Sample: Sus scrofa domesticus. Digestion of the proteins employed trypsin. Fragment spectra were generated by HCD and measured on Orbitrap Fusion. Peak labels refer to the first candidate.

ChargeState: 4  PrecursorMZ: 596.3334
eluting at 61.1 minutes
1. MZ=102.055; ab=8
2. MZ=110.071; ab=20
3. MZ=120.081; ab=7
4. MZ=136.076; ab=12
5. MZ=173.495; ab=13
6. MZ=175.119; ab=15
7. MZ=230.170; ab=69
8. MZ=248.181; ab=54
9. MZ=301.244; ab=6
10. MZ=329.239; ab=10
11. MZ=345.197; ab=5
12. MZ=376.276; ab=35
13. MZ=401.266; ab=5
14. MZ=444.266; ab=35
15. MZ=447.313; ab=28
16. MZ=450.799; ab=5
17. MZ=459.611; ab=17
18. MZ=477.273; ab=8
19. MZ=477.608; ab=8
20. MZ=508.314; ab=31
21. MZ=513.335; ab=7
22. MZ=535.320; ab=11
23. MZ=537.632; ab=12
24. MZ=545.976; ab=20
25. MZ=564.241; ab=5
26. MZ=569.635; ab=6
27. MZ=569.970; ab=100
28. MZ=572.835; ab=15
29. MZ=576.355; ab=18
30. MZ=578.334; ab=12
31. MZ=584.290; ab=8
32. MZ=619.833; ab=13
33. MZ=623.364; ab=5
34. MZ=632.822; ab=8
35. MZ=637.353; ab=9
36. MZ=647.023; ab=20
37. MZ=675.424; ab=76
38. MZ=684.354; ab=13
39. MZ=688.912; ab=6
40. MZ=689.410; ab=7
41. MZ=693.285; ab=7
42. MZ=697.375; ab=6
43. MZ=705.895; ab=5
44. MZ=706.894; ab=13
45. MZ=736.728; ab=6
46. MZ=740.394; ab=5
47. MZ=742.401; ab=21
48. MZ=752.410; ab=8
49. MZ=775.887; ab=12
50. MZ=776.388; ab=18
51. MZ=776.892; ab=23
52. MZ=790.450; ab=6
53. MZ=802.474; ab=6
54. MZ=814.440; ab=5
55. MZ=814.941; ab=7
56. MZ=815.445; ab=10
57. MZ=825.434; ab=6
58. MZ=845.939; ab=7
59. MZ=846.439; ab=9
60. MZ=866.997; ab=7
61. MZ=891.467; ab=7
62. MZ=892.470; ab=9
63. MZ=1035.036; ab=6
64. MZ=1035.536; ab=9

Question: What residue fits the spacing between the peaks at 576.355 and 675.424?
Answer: It works out to 99.069, which fits valine (V) (residue mass 99.068).

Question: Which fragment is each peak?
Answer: 376.28: y1+, 447.31: y2+, 576.36: y3+, 675.42: y4+, 790.45: y5+, 619.83: y8++, 684.35: y9++, 647.02: y12+++, 329.24: b1+, 444.27: b2+, 401.27: b3++, 450.80: b4++, 508.31: b5++, 572.84: b6++, 637.35: b7++, 477.27: b8+++, 569.97: b10+++, 706.89: b8-NH3++, 845.94: b10-NH3++, 301.24: a1+, 564.24: internal ERYD, 102.06: E immonium, 136.08: Y immonium, 230.17: whole tag, 477.61: b8+++ 13C, 846.44: b10-NH3++ 13C

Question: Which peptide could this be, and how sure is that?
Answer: [TMT6plex]-VDK[TMT6plex]VDEERYDVEAK[TMT6plex] (confidence 99%)

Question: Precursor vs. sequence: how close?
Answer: The expected m/z is 596.3334, making the error -0.1 ppm.

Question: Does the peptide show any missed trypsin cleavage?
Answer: The peptide has 2, after K3 and R8.

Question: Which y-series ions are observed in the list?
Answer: y1, y2, y3, y4, y5, y8, y9 and y12.

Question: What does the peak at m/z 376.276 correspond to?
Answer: The peak at m/z 376.276 belongs to y1+, i.e. the last residue (K), charge 1+.